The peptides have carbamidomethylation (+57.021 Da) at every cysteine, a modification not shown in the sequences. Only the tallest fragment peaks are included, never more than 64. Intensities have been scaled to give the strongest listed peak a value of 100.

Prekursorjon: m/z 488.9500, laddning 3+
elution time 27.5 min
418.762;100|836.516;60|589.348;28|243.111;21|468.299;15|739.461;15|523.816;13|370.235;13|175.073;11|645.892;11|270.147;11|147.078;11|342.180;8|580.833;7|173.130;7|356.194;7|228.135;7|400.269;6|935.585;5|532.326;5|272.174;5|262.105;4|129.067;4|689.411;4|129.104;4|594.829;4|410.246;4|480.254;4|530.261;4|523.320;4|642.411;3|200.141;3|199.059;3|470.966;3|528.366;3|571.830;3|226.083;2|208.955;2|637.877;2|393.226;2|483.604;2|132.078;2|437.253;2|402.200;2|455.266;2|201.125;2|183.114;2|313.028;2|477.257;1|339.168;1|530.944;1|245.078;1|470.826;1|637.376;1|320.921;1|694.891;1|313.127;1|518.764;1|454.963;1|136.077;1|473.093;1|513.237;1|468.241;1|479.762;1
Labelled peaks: 147.08 [a2]; 173.13 [int SL-CO]; 175.07 [b2]; 183.11 [int SL-H2O]; 200.14 [int LN-CO]; 201.13 [int SL]; 228.14 [int LN]; 243.11 [int NQ]; 270.15 [b3-H2O]; 272.17 [y2]; 342.18 [int NQV]; 356.19 [int LNQ]; 370.24 [y6²⁺]; 400.27 [y3]; 402.20 [b4]; 410.25 [y7-NH3²⁺]; 418.76 [y7²⁺]; 437.25 [int PPNK]; 455.27 [int LNQV]; 468.30 [y8²⁺]; 513.24 [b5-NH3]; 523.82 [y9-NH3²⁺]; 528.37 [y4]; 530.26 [b5]; 532.33 [y9²⁺]; 580.83 [y10-NH3²⁺]; 589.35 [y10²⁺]; 637.38 [y11-NH3²⁺]; 637.88 [y11-NH3²⁺ isotope]; 642.41 [y5]; 645.89 [y11²⁺]; 689.41 [y12²⁺]; 739.46 [y6]; 836.52 [y7]; 935.59 [y8]
Sequence: SSLNQVPPNKKPR
Reliability: confident, 99%
Modified residues: none
Error: +5.0 ppm
Explained intensity: 86%

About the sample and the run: The biological material was derived from Homo sapiens. The peptide ions were fragmented by HCD.